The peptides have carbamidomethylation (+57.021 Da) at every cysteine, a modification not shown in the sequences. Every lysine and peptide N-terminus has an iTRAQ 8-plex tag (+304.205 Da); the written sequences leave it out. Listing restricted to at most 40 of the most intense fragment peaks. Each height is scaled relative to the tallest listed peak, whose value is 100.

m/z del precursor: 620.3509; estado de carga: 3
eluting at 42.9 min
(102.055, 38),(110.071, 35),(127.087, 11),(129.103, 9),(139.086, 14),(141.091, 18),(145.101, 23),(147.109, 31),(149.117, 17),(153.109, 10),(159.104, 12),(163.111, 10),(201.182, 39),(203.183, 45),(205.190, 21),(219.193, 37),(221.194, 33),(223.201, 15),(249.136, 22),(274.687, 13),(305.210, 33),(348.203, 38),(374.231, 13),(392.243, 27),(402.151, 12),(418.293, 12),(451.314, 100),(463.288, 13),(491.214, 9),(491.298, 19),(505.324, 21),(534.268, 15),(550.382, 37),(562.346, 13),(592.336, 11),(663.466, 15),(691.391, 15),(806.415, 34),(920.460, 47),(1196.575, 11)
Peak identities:
mz,ion
102.055,imm(E)
305.210,intact tag
392.243,b1
451.314,y1
505.324,b2
550.382,y2
562.346,b3
663.466,y3
691.391,b4
806.415,b5
920.460,b6
1196.575,b8
Candidates:
#1 SLGEDNFEIVK 99%
Modified residues: only the fixed ones
Mass error: +0.6 ppm
Source protein: Matrilin-2 (MATN2, A0A8C2P6P1)
Order not shown by the fragments: F7-E8

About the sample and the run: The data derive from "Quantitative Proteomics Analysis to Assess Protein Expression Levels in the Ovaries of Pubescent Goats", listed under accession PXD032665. Organism of origin: Capra hircus. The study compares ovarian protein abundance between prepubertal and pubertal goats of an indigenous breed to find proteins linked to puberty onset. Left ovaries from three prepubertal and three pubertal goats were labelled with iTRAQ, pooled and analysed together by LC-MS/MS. The sample: strain: Anhui white goat; material: ovary; itraq mix: prepubertal and pubertal ovaries. Enzyme used for proteolysis: trypsin. MS used: Q Exactive HF.